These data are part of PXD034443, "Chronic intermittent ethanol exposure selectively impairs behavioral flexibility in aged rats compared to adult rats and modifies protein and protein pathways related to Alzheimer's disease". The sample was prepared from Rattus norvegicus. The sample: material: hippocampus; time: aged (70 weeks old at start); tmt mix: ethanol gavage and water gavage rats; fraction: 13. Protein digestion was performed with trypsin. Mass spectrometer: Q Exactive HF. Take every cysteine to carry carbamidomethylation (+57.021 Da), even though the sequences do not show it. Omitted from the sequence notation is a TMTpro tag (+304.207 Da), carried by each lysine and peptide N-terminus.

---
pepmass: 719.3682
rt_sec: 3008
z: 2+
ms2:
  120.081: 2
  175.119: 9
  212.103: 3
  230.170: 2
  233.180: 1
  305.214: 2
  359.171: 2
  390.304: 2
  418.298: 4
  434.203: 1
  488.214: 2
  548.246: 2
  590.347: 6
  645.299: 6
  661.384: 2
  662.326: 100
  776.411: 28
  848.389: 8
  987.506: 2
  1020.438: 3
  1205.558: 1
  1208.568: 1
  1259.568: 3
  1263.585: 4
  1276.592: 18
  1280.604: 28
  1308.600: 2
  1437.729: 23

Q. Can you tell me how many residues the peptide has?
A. 10 residues.

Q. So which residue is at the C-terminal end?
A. Arginine (R).

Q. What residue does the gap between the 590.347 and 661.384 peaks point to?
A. They sit 71.037 apart, and that matches alanine (A) (residue mass 71.037).

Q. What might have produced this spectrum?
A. LGDADPNFER (very high, 99%)

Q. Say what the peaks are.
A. imm F at 120.081, y1 at 175.119, int PN at 212.103, cleaved tag at 305.214, int PNF at 359.171, a1 at 390.304, b1 at 418.298, y3-NH3 at 434.203, int PNFE at 488.214, y4-NH3 at 548.246, b3 at 590.347, y5-NH3 at 645.299, b4 at 661.384, y5 at 662.326, b5 at 776.411, y7 at 848.389, b7 at 987.506, y9 at 1020.438, precursor at 1437.729

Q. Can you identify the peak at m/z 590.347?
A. Ion b3 is the peak at m/z 590.347: the first 3 residues (LGD), charge 1+.